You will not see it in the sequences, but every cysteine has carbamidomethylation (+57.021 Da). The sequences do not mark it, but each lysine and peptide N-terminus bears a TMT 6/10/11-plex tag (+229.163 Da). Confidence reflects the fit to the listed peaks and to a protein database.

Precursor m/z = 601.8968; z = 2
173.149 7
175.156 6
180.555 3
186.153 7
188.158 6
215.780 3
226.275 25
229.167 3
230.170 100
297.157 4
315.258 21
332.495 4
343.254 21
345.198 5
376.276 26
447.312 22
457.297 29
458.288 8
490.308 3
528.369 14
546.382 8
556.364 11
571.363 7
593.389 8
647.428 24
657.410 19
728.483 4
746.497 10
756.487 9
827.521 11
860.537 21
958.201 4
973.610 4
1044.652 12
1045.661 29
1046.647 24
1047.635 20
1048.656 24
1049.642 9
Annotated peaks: 376.276 y_1 +K, 447.312 y_2 +A, 546.382 y_3 +V, 647.428 y_4 +T, 746.497 y_5 +V, 860.537 y_6 +N, 343.254 b_1 +I, 457.297 b_2 +N, 556.364 b_3 +V, 657.410 b_4 +T, 756.487 b_5 +V, 827.521 b_6 +A, 728.483 y_5-H2O, 315.258 a_1, 528.369 a_3, 593.389 precursor-NH3^2, 230.170 whole tag
First choice: INVTVAK [0.99]
Elemental formula: C49[13C]8H101N11[15N]2O14 | Precursor mass error: -0.8 ppm | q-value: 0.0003 | Organism: Homo sapiens | Measured neutral mass: 1201.779 Da | Residues whose order the peaks leave open: none

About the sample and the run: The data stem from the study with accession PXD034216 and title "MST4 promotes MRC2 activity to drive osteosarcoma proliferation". Origin (species): Homo sapiens. Cell pellets lysed in SDT buffer, FASP trypsin digestion, TMT 6-plex labelling, high-pH reverse-phase fractionation, nanoLC C18 separation, Orbitrap data-dependent top10 HCD acquisition in positive mode. Recorded for this sample: strain: SaOS-2; material: osteosarcoma cells; tmt mix: MST4 overexpression and empty vector control, three replicates each. The proteins had been digested by trypsin. The spectra come from Orbitrap Fusion, and fragmentation was by HCD.